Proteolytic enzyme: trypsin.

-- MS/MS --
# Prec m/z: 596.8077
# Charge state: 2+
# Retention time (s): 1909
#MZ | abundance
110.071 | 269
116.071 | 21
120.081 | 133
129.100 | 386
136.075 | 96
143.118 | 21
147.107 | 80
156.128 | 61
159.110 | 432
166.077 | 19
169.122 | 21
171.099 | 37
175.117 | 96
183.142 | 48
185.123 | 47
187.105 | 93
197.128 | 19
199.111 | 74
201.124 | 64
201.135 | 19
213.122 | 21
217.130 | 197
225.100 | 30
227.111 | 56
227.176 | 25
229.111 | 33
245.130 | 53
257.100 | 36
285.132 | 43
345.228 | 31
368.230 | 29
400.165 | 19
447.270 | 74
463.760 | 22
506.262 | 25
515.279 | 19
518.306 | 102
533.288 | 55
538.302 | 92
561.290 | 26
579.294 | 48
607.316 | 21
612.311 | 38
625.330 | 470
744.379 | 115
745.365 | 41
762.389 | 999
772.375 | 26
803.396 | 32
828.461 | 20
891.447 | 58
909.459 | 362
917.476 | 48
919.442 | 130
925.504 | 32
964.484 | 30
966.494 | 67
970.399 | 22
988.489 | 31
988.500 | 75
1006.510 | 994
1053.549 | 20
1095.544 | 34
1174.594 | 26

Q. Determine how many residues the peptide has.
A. 10 residues in total.

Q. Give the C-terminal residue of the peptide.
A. R, that is, arginine.

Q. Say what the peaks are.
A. y1 (175.117), y4 (538.302), y5 (625.330), y6 (762.389), y7 (909.459), y8 (1006.510), b2 (187.105), y5-H2O (607.316), y6-H2O (744.379), y6-NH3 (745.365), y7-H2O (891.447), y8-H2O (988.500), a2 (159.110), int VP (197.128), int HS (225.100), int PF (245.130), int FH (285.132), immonium H (110.071), immonium F (120.081), immonium Y (136.075)

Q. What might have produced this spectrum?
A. SVPFHSSYLR - 99%